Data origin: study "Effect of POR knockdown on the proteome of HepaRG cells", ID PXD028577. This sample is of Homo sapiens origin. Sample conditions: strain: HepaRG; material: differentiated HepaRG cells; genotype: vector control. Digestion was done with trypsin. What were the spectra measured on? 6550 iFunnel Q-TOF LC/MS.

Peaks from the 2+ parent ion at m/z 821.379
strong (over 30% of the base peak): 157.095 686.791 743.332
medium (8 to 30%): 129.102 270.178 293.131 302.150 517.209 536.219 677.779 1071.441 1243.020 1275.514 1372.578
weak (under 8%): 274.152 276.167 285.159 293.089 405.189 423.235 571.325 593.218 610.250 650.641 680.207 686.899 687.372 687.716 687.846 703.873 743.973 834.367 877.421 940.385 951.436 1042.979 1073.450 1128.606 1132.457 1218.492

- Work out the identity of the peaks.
  276.167 (y2), 423.235 (y3), 940.385 (y8), 1071.441 (y9), 536.219 (y9 2+), 1218.492 (y10), 1275.514 (y11), 1372.578 (y12), 686.791 (y12 2+), 743.332 (y13 2+), 157.095 (b1), 270.178 (b2), 571.325 (b5), 677.779 (y12-H2O 2+), 129.102 (a1), 302.150 (int PGF), 593.218 (int PGFMC(+57.02))

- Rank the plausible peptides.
  (+43.01)-IIPGFMC(+57.02)QGGDFTR
Reliability: fairly high, 85%

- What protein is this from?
  Peptidyl-prolyl cis-trans isomerase A-like 4F (PPIAL4F, P0DN26), residues 56 to 69 (shared; other genes: 5).

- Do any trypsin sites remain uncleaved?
  No missed sites.